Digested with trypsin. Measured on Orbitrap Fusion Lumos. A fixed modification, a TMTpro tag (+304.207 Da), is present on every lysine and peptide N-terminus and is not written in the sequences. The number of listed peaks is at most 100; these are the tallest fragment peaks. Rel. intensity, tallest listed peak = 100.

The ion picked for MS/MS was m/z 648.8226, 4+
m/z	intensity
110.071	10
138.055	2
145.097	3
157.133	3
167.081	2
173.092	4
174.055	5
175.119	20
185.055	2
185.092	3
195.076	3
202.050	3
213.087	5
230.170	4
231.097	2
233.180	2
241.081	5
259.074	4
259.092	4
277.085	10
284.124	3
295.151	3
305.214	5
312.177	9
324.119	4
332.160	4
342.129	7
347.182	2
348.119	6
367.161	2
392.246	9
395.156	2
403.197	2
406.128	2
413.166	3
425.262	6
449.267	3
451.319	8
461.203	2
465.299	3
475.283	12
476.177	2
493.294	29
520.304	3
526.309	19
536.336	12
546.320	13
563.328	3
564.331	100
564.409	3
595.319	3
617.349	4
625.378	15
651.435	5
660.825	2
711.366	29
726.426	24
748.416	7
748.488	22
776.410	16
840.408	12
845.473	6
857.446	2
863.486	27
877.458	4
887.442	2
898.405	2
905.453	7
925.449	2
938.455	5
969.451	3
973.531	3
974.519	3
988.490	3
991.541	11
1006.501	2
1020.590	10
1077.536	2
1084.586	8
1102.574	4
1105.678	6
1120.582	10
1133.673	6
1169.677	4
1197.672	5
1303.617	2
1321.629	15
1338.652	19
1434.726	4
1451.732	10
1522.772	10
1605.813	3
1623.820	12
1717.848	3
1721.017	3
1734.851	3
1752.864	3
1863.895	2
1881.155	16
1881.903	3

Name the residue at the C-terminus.
Arginine (R)

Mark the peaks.
- y(1) +R, 175.119
- y(2) +H, 312.177
- y(3) +L, 425.262
- y(4) +T, 526.309
- y(5) +V, 625.378
- y(6) +T, 726.426
- y(7) +H, 863.486
- y(8) +Q, 991.541
- y(9) +E, 1120.582
- y(10) +W[Dioxidation], 1338.652
- y(11) +I, 1451.732
- y(12) +A, 1522.772
- y(13) +T, 1623.820
- y(14) +E, 1752.864
- y(15) +E, 1881.903
- b(1) +S, 392.246
- b(2) +T, 493.294
- b(3) +A, 564.331
- b(4) +M[Oxidation], 711.366
- b(5) +E, 840.408
- b(6) +E, 969.451
- y(2)-17, 295.151
- y(7)-18, 845.473
- y(8)-18, 973.531
- y(8)-17, 974.519
- y(9)-18, 1102.574
- y(10)-17, 1321.629
- y(10)-18^2+, 660.825
- y(13)-18, 1605.813
- y(14)-18, 1734.851
- y(15)-18, 1863.895
- b(2)-18, 475.283
- b(3)-18, 546.320
- b(5)-64, 776.410
- b(6)-64, 905.453
- b(7)-64, 1006.501
- b(8)-64, 1077.536
- a(2), 465.299
- a(3), 536.336
- int. TA-28, 145.097
- int. TA, 173.092
- int. ET-18, 213.087
- int. ET, 231.097
- int. EE-18, 241.081
- int. M[Oxidation]E-18, 259.074
- int. EE, 259.092
- int. M[Oxidation]E, 277.085
- int. IW[Dioxidation], 332.160
- int. W[Dioxidation]E, 348.119
- int. AIW[Dioxidation], 403.197
- int. M[Oxidation]EE, 406.128
- int. IW[Dioxidation]E, 461.203
- int. W[Dioxidation]EQ, 476.177
- H immonium, 110.071
- intact tag, 305.214

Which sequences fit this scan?
STAM[Oxidation]EETAIW[Dioxidation]EQHTVTLHR
Estimated confidence: probable

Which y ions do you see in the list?
y1, y2, y3, y4, y5, y6, y7, y8, y9, y10, y11, y12, y13, y14 and y15.

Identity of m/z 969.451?
The peak at m/z 969.451 is b(6): the first 6 residues (STAMEE), charge 1+.